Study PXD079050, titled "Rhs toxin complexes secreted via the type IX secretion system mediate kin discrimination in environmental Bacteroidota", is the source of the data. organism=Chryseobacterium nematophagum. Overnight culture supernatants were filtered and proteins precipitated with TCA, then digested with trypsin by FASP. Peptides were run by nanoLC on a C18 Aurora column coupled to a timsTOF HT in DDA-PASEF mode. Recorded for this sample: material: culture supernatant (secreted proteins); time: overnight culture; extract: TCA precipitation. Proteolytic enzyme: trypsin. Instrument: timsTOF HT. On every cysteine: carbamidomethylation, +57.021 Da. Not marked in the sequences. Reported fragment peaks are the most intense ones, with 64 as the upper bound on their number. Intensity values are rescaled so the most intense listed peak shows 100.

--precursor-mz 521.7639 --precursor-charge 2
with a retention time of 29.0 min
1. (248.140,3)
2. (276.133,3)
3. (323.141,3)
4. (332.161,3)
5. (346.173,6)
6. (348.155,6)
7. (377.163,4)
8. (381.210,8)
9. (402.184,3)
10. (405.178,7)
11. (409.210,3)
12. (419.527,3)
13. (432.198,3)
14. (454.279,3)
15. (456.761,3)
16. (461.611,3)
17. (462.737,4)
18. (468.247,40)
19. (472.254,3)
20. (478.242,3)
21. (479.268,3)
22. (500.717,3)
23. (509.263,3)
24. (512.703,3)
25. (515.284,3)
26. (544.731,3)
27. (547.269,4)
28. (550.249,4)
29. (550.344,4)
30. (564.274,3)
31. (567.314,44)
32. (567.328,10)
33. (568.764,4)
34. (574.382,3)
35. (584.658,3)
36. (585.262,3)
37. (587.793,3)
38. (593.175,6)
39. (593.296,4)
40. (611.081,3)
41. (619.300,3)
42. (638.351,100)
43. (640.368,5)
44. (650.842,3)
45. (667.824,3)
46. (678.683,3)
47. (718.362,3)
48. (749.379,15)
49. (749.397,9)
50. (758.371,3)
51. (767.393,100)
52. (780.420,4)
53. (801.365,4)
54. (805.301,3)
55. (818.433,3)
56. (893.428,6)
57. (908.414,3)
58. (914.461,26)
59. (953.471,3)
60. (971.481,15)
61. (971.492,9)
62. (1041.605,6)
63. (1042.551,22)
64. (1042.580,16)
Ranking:
- AGFEAVSYAK: 99%
Calculated mass: 1041.5131 Da
Mass error: +0.1 ppm
Cleavages seen: 7 of 9
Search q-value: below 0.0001
What each peak is: 248.140 is a3; 276.133 is b3; 348.155 is internal-FEA; 381.210 is y3; 405.178 is b4; 468.247 is y4; 567.314 is y5; 638.351 is y6; 749.379 is y7-H2O; 767.393 is y7; 914.461 is y8; 953.471 is y9-H2O; 971.481 is y9